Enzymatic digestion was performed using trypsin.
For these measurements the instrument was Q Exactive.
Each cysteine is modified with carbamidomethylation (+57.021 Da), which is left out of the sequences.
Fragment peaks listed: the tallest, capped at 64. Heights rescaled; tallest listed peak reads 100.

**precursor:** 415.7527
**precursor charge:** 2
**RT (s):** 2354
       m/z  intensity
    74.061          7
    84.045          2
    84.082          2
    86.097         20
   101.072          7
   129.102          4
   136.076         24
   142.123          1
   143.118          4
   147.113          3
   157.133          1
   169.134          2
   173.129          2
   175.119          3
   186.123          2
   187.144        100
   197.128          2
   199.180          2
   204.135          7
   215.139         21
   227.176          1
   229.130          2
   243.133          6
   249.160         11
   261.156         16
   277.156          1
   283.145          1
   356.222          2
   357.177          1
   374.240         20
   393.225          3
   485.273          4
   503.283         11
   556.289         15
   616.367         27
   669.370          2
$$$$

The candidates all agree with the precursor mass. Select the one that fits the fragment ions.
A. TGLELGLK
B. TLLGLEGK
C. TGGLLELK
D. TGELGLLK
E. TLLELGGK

E, namely TLLELGGK.

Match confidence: confident, 99%
Peak annotations:
a1+: 74.061
imm E-H2O: 84.045
imm K-NH3: 84.082
imm L/I: 86.097
y1-H2O+: 129.102
y1+: 147.113
y2-H2O+: 186.123
a2+: 187.144
b2-H2O+: 197.128
LL-CO internal: 199.180
y2+: 204.135
b2+: 215.139
LL internal: 227.176
LE internal: 243.133
y3+: 261.156
y7-H2O++: 356.222
ELGG internal: 357.177
y4+: 374.240
y5-H2O+: 485.273
y5+: 503.283
y6+: 616.367